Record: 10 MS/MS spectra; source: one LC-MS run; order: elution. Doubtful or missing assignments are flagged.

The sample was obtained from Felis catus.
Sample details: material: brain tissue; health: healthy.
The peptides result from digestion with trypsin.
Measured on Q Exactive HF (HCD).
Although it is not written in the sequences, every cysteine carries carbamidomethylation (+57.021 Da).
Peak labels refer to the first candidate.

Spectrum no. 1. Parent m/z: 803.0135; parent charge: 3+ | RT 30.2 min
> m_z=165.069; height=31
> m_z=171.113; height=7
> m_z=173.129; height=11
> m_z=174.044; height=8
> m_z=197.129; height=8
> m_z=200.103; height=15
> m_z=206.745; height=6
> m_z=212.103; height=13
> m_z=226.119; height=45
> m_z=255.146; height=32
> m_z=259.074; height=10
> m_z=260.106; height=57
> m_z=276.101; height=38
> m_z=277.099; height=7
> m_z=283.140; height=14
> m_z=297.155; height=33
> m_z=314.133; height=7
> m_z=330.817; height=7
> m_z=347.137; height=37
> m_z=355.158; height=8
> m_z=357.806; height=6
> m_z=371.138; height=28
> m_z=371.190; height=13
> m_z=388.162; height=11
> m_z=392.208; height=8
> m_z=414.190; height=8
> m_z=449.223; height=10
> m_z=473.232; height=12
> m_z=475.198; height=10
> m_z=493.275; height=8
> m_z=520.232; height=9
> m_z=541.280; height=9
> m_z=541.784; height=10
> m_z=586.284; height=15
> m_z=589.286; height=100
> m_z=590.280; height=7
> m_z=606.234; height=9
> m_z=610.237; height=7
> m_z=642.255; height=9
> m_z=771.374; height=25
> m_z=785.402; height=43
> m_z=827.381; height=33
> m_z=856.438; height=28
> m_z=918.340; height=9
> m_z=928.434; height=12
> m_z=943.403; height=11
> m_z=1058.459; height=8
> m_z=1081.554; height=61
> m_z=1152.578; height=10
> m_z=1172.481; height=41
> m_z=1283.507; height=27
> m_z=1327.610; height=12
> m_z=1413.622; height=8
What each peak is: {"y2": 255.146, "y3": 392.208, "y4": 449.223, "y5": 586.284, "y8": 771.374, "y10": 943.403, "y11": 1058.459, "y13": 1172.481, "y15": 1413.622, "b2": 276.101, "b3": 347.137, "b4": 475.198, "b5": 606.234, "y14-NH3": 1283.507, "y14-NH3++": 642.255, "b2-CH4SO": 212.103, "b2-NH3": 259.074, "b3-CH4SO": 283.140, "internal QMQ": 388.162}
Proposed peptide: M(ox)QAQMQMQLQGGDGDGGAHGHHV at M+1 (95%)
Protein's organism: Felis catus | Order taken from the database: M1-Q2, Q6-Q8, L9-Q10, G14-D15, G16-A18, H22-V23

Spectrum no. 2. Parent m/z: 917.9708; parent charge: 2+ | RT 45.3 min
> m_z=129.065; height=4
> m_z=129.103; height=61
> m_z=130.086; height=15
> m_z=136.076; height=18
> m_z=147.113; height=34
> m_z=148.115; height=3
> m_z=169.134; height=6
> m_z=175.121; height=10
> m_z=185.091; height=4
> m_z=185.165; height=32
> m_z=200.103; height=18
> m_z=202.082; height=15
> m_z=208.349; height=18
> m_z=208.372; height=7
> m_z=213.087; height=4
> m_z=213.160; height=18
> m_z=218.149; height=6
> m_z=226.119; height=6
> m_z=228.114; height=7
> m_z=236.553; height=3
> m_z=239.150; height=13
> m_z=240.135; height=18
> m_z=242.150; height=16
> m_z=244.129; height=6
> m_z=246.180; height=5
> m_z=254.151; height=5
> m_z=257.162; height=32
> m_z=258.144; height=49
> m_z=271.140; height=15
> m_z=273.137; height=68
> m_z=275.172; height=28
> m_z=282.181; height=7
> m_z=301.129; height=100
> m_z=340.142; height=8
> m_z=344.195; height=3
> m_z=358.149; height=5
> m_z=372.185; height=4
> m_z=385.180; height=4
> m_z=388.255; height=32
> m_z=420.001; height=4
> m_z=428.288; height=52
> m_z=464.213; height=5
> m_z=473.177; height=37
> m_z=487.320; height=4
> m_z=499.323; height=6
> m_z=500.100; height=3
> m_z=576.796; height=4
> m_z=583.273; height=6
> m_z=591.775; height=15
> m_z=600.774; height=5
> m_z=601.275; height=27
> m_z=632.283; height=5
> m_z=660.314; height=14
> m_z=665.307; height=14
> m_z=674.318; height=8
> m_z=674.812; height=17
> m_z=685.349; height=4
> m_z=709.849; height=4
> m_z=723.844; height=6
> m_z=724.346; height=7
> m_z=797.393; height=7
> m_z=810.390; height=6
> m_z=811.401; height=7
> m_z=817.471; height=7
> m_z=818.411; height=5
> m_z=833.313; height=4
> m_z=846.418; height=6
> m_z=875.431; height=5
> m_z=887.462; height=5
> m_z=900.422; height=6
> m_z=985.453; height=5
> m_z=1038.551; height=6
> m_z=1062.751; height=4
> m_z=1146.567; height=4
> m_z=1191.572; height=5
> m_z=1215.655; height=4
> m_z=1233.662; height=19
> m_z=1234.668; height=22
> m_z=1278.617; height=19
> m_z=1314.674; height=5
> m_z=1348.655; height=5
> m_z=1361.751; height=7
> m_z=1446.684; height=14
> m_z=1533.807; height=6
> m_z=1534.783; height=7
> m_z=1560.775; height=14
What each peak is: {"y1": 147.113, "y2": 275.172, "y3": 388.255, "y4": 487.320, "y12": 1233.662, "y13": 1361.751, "y15": 1533.807, "b2": 301.129, "b3": 358.149, "b4": 473.177, "b5": 601.275, "b7": 797.393, "b9": 985.453, "b12++": 600.774, "b13++": 674.318, "b14": 1446.684, "b14++": 723.844, "y1-H2O": 129.103, "y1-NH3": 130.086, "y2-H2O": 257.162, "y2-NH3": 258.144, "y12-H2O": 1215.655, "b3-H2O": 340.142, "b12-H2O++": 591.775, "b13-H2O++": 665.307, "a2": 273.137, "internal VI-CO": 185.165, "internal VI": 213.160, "internal IQ": 242.150, "internal DK": 244.129, "internal PVG": 254.151, "internal YGDK": 464.213, "imm. Y": 136.076, "y1 isotope": 148.115, "b14++ isotope": 724.346, "y12 isotope": 1234.668}
Proposed peptide: HYGDKPVGMGGTFVIQK at M+1 (99%)
Protein's organism: Felis catus | Order taken from the database: H1-Y2, P6-V7, G8-M9, G10-T12

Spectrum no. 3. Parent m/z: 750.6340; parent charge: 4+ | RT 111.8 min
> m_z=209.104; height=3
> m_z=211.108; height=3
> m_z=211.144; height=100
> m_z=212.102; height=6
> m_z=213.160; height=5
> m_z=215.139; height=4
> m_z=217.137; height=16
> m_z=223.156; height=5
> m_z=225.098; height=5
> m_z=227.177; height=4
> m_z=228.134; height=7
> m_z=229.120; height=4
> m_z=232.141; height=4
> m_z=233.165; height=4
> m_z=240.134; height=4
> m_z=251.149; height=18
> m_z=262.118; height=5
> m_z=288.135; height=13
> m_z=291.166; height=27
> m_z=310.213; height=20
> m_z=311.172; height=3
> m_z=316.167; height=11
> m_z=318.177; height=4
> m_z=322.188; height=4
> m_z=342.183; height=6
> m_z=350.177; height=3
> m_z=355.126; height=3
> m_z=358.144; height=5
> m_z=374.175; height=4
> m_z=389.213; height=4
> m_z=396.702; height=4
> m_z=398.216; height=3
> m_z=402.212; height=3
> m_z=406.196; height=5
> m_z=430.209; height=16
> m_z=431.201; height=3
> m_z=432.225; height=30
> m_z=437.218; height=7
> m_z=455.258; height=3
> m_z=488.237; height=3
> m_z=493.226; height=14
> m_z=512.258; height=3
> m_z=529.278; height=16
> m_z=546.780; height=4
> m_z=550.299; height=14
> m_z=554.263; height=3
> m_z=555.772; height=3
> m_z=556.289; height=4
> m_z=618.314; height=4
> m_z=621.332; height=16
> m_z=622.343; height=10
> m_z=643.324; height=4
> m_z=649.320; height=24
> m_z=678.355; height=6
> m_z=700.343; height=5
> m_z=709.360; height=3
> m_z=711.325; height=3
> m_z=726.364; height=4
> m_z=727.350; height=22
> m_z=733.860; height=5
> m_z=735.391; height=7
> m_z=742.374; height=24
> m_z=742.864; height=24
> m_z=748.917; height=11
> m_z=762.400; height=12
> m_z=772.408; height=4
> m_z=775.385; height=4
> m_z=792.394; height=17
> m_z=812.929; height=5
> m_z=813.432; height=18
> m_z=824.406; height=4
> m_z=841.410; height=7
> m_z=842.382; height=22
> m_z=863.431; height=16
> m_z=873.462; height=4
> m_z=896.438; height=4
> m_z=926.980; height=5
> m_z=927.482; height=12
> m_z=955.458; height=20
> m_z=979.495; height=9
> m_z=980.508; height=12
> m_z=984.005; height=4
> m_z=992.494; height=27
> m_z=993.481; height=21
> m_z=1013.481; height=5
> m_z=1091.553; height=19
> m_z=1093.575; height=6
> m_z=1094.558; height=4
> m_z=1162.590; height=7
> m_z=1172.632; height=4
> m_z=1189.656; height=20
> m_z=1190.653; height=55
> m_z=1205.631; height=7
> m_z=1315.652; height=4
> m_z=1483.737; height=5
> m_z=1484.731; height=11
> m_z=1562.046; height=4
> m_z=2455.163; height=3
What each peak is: {"y3": 291.166, "y4": 406.196, "y5": 493.226, "y7": 649.320, "y8": 762.400, "y15++": 812.929, "y17++": 926.980, "y17+++": 618.314, "y18++": 984.005, "b5": 556.289, "b6": 643.324, "b17++": 993.481, "y11-NH3++": 555.772, "b3-H2O": 288.135, "b7-H2O": 726.364, "b9-H2O": 1013.481, "y15++ isotope": 813.432, "y17++ isotope": 927.482}
Proposed peptide: GTFIHSTWTNPMEVLRDHLLGVSDSGK at M+2 (90%)
Protein's organism: Felis catus | Order taken from the database: G1-H5, T7-T9, P11-M12, E13-D17, H18-L19, G21-V22, S25-K27

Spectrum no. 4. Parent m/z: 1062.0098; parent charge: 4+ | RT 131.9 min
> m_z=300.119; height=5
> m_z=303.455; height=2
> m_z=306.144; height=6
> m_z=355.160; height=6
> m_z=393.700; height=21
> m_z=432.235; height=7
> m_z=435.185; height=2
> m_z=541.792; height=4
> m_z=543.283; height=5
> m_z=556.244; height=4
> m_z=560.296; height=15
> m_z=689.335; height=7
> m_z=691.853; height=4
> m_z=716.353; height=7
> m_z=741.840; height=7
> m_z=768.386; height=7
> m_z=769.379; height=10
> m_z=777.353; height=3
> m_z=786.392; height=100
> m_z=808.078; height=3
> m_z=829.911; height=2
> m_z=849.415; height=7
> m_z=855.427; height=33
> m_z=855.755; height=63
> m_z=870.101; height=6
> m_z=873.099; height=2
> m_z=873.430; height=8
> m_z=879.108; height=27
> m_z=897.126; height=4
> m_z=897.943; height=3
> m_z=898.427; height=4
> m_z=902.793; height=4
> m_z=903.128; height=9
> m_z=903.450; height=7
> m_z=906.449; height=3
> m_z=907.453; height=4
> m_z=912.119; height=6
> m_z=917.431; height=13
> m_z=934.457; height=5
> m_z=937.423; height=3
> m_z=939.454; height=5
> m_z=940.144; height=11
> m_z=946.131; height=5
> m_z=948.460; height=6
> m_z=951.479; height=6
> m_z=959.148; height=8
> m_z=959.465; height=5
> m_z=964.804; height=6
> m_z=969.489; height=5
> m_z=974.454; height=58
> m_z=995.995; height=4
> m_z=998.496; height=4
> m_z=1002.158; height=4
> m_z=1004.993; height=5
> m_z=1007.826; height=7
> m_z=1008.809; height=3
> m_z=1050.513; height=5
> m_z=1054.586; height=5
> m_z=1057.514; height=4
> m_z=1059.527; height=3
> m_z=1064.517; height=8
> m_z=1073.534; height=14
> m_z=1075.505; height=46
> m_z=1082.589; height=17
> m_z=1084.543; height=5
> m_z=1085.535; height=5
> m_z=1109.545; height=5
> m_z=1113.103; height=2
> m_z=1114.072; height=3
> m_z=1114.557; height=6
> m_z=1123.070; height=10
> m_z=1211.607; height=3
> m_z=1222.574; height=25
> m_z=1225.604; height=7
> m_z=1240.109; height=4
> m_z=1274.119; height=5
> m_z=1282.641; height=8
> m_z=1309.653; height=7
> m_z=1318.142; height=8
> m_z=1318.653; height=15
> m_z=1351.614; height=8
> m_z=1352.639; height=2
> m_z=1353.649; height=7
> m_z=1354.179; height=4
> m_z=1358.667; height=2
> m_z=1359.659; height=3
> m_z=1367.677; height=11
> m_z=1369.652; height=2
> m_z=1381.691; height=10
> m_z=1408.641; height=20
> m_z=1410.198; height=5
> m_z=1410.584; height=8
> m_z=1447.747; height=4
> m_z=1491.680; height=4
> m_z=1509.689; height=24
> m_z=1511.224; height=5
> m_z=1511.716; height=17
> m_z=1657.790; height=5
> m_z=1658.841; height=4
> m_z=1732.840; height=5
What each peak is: {"y3": 432.235, "y4": 560.296, "y5": 689.335, "y6": 786.392, "y6++": 393.700, "y7": 917.431, "y8": 974.454, "y9": 1075.505, "y10": 1222.574, "y11": 1351.614, "y12": 1408.641, "y13": 1509.689, "b4": 543.283, "b6": 769.379, "b8": 969.489, "b9": 1082.589, "b9++": 541.792, "b12": 1381.691, "b14": 1657.790, "b15++": 897.943, "b16++": 948.460, "b17++": 1004.993, "b18++": 1073.534, "b19++": 1123.070, "b22++": 1282.641, "b22+++": 855.427, "b23++": 1318.142, "b23+++": 879.108, "b24++": 1367.677, "b24+++": 912.119, "b26+++": 964.804, "b27++": 1511.224, "b27+++": 1007.826, "b30+++": 1109.545, "y6-H2O": 768.386, "y13-H2O": 1491.680, "b8-H2O": 951.479, "b13-NH3": 1511.716, "b16-H2O++": 939.454, "b17-H2O++": 995.995, "b18-H2O++": 1064.517, "b19-H2O++": 1114.072, "b19-NH3++": 1114.557, "b22-NH3++": 1274.119, "b23-NH3++": 1309.653, "b24-H2O++": 1358.667, "a9": 1054.586, "internal PSD": 300.119, "internal FTG": 306.144, "internal PEQ": 355.160, "internal TGEF": 435.185, "b22+++ isotope": 855.755, "b23++ isotope": 1318.653}
Proposed peptide: EKERPEISLPSDFEHTIHVGFDAVTGEFTGMPEQWAR at M+2 (99%)
Protein's organism: Felis catus | Order taken from the database: E1-R4, P5-E6, I7-S8, P10-D12, F13-E14, G20-D22, W35-R37

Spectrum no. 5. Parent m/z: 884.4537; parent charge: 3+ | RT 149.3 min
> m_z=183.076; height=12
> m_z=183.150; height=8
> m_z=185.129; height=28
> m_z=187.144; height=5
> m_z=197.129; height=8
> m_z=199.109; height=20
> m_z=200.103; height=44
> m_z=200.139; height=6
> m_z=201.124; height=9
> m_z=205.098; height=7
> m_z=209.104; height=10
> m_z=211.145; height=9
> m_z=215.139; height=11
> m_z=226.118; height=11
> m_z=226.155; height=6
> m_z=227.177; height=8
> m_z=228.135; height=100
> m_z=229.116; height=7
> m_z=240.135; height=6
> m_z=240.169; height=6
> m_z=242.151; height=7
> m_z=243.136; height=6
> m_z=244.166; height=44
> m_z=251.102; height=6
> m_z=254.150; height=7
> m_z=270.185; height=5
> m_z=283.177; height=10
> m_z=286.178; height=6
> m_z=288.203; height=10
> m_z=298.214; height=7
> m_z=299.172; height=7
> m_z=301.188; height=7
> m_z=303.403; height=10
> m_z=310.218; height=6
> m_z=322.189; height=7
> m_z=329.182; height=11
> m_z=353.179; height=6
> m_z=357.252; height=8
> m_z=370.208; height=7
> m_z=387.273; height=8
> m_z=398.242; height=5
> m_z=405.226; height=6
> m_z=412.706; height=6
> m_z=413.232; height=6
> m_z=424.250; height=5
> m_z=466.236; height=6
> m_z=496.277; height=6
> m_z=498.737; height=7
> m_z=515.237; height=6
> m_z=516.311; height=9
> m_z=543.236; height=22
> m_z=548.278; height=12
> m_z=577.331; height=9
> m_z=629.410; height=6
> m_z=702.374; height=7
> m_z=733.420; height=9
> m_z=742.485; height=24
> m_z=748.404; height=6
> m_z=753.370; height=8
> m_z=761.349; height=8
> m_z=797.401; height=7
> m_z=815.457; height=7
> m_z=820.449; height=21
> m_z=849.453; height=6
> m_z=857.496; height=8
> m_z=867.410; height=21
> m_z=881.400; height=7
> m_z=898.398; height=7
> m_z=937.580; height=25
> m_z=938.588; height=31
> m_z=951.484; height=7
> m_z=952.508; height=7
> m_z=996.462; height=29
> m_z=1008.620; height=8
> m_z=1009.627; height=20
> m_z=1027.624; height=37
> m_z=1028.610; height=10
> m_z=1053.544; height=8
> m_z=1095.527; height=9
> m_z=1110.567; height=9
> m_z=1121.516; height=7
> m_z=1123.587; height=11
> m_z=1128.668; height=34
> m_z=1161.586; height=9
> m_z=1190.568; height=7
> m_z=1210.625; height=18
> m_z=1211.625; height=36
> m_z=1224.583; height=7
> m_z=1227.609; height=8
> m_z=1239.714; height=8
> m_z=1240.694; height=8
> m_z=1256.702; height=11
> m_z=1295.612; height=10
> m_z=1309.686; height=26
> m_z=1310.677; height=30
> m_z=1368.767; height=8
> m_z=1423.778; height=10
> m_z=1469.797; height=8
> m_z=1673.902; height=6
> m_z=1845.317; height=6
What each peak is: no ion series assigned
Proposed peptide: no confident match

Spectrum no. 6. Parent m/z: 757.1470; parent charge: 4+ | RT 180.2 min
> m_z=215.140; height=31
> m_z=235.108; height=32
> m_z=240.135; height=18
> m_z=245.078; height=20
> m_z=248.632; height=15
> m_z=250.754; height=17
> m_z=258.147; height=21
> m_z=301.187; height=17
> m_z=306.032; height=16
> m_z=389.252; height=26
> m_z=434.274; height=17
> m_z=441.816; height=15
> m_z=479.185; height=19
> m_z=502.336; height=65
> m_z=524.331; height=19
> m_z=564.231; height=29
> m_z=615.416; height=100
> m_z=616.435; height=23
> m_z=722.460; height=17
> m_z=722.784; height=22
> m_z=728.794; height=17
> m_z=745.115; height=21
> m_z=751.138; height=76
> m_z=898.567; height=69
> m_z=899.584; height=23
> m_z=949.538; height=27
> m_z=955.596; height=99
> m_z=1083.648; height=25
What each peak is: {"y3": 389.252, "y4": 502.336, "y5": 615.416, "y8": 898.567, "y9": 955.596, "y10": 1083.648, "b2": 235.108, "b5": 564.231, "internal LT": 215.140, "internal ASV-H2O": 240.135, "internal DE": 245.078, "internal ASV": 258.147}
Proposed peptide: YAVDDVQYADEIASVLTSQGPSVLLTLR at M+2 (85%); else YAVDDVQ(deam)YADEIASVLTSQGPSVLLTLR at M+1 (5%)
A deamidated peptide is hard to tell from a heavier isotope of the unmodified one.
Protein's organism: Felis catus | Order taken from the database: Y1-A2, V3-D5, V6-S18, P21-V23, T26-R28

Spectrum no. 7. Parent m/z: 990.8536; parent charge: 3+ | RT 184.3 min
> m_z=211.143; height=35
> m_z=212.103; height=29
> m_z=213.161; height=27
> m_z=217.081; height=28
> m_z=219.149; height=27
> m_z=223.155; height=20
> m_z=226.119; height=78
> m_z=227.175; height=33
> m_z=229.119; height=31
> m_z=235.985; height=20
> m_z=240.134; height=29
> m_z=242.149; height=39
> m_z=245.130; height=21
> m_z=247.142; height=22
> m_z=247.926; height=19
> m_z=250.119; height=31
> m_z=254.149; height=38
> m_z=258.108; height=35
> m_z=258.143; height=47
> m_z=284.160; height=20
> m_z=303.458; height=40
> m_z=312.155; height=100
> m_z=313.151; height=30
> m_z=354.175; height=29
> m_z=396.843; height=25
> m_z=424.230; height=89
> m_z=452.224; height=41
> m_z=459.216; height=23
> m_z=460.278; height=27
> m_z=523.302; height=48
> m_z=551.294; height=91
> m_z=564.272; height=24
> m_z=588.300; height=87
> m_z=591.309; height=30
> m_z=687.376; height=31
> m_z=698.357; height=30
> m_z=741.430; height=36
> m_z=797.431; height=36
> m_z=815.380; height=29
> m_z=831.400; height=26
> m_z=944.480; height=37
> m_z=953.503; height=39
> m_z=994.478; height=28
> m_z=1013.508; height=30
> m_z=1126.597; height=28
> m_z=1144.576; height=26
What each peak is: {"y4": 460.278, "y5": 591.309, "y20++": 1013.508, "b4": 452.224, "b5": 551.294, "b6": 698.357, "b7": 797.431, "y2-H2O": 258.143, "a4": 424.230}
Proposed peptide: LSNHVFVFQGAGEAAM(ox)GIAHLLVMALEK at M+1 (75%); else LSNHVFVFQGAGEAAMGIAHLLVM(ox)ALEK at M+1 (15%); else another sequence or form (10%)
Positional isomers that this scan does not fully resolve.
Protein's organism: Felis catus

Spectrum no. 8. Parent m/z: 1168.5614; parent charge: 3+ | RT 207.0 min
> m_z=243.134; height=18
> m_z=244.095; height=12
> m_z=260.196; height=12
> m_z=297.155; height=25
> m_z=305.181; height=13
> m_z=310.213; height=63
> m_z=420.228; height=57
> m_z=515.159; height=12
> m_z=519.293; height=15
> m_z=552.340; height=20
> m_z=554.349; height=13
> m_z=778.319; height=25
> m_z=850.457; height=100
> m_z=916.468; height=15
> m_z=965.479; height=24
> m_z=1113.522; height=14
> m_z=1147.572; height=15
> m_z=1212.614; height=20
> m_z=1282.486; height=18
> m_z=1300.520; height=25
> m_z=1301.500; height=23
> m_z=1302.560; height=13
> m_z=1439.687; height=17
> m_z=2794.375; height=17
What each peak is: {"y2": 260.196, "y3": 420.228, "y4": 519.293, "y7": 850.457, "y8": 965.479, "y12": 1439.687, "b6": 778.319, "b10": 1300.520, "b4-NH3": 515.159, "b10-H2O": 1282.486, "internal IE": 243.134, "internal DQ": 244.095, "internal PVL": 310.213, "internal PVLIE": 552.340}
Proposed peptide: QCDQFVTEYEPVLIEVLVEVM(ox)DPSFVCLK at M+1 (85%); else another sequence or form (15%)
Protein's organism: Felis catus | Order taken from the database: Q1-V6, T7-E10, P11-L17, V18-M21, P23-F25, L28-K29

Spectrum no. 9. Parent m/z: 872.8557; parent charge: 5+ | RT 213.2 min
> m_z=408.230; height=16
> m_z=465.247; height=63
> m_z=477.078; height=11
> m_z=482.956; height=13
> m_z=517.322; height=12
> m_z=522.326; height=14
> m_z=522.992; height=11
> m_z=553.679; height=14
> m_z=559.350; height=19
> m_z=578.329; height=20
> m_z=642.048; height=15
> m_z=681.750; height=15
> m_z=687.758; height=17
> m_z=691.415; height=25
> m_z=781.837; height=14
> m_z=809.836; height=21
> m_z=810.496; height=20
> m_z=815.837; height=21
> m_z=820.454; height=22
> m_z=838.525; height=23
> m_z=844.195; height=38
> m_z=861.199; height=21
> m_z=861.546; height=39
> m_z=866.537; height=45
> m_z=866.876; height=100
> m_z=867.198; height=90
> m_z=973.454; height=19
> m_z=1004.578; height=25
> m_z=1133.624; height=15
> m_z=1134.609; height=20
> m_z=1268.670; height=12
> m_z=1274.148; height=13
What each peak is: {"y3": 408.230, "y4": 465.247, "y5": 578.329, "y6": 691.415, "y7": 820.454, "y9": 1004.578, "y10": 1133.624, "b8": 973.454}
Proposed peptide: KDVLQEMEMLNAFSTTIHVPNIATGEQLLEALELLGNFK at M+3 (25%); else KDVLQEMEMLN(deam)AFSTTIHVPNIATGEQLLEALELLGNFK at M+2 (15%); else KDVLQEMEMLNAFSTTIHVPN(deam)IATGEQLLEALELLGNFK at M+2 (15%); else another sequence or form (45%)
A deamidated peptide is hard to tell from a heavier isotope of the unmodified one.

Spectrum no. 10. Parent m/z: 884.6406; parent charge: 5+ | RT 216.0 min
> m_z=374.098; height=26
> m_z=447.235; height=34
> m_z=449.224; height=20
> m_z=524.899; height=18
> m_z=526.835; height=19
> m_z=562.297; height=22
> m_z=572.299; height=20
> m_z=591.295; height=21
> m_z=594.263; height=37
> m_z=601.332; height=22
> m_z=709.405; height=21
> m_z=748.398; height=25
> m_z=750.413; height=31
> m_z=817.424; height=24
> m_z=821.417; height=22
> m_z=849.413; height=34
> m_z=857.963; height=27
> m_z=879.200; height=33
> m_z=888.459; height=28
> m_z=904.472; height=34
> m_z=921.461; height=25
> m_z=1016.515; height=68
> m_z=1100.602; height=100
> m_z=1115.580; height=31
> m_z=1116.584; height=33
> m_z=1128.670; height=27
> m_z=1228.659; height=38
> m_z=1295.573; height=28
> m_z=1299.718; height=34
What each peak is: {"y3": 447.235, "y6": 817.424, "y7": 888.459, "y8": 1016.515, "y9": 1115.580, "y10": 1228.659, "y11": 1299.718, "y13++": 750.413, "y15++": 857.963, "y15+++": 572.299, "b7": 849.413, "y9 isotope": 1116.584}
Proposed peptide: FDESKEIAESSMFNLLEM(ox)DIEQVSQLSALVQAQLEYHK at M+3 (40%); else FDESKEIAESSM(ox)FNLLEMDIEQVSQLSALVQAQLEYHK at M+3 (40%); else FDESKEIAESSM(ox)FN(deam)LLEMDIEQVSQLSALVQAQLEYHK at M+2 (5%); else another sequence or form (15%)
Protein's organism: Felis catus